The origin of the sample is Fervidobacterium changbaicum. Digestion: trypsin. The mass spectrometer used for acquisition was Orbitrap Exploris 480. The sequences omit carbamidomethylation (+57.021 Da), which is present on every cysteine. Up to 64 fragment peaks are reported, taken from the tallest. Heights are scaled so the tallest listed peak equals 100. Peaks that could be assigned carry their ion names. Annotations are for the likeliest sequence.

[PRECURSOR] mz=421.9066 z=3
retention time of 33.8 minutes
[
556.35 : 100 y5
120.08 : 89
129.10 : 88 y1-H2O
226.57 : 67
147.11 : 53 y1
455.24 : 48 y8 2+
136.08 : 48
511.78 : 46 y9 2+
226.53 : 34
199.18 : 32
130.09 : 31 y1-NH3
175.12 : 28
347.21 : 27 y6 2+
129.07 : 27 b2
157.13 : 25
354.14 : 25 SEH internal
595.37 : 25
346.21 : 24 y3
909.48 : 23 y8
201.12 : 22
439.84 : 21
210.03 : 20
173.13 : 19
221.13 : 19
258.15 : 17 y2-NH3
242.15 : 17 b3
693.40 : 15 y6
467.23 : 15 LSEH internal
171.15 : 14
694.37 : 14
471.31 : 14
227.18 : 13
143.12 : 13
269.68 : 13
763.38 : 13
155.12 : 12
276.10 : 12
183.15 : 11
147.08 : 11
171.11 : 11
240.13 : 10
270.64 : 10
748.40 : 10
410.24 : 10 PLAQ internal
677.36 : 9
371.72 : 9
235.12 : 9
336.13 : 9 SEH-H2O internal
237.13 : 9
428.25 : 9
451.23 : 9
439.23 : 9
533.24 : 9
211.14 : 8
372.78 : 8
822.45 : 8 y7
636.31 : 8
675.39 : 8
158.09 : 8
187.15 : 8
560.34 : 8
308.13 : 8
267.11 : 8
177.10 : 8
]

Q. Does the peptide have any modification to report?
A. No, there is none to report.

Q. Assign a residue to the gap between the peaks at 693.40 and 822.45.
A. Taking the difference yields 129.05, in agreement with glutamate (E), residue mass 129.04.

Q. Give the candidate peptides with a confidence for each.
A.
  GAILSEHPLAQK - 99%

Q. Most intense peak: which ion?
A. You are looking at y5 at m/z 556.35, which corresponds to the last 5 residues (PLAQK), charge 1+.